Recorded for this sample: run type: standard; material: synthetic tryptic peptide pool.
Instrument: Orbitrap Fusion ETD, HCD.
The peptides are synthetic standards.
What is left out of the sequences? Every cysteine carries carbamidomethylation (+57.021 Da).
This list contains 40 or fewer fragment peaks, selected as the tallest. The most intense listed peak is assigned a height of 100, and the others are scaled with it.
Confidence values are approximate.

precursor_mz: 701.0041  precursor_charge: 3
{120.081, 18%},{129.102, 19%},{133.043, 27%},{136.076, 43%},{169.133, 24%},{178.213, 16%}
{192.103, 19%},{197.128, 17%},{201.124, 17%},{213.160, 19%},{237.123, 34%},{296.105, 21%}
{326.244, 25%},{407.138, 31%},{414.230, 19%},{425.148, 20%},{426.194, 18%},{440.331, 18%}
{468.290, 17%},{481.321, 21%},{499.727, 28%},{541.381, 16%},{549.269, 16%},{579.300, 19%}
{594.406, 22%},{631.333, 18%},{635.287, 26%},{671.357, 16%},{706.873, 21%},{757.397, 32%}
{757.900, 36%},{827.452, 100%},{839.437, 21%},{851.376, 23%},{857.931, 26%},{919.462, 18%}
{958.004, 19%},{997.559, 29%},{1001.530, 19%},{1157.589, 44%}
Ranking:
#1 YTCYTAAICGLPVHATFR (fairly confident, 90%)
Formula: C94H141N25O26S2
Calculated monoisotopic mass: 2099.9921 Da
Error: -0.8 ppm
Matched intensity: 55%
Backbone bonds with an ion: 8 of 17
Observed mass: 2099.990 Da
Specificity: one end was not made by the enzyme
Peak annotations:
| m/z | ion |
|---|---|
| 120.081 | immonium F |
| 133.043 | immonium C(cam) |
| 136.076 | immonium Y |
| 169.133 | internal PV-28 |
| 197.128 | internal PV |
| 237.123 | a2 |
| 407.138 | b3-18 |
| 414.230 | y7^2 |
| 425.148 | b3 |
| 579.300 | y10^2 |
| 631.333 | y5 |
| 671.357 | y12^2 |
| 706.873 | y13^2 |
| 757.397 | y14^2 |
| 757.900 | y14^2 iso1 |
| 827.452 | y7 |
| 997.559 | y9 |
| 1157.589 | y10 |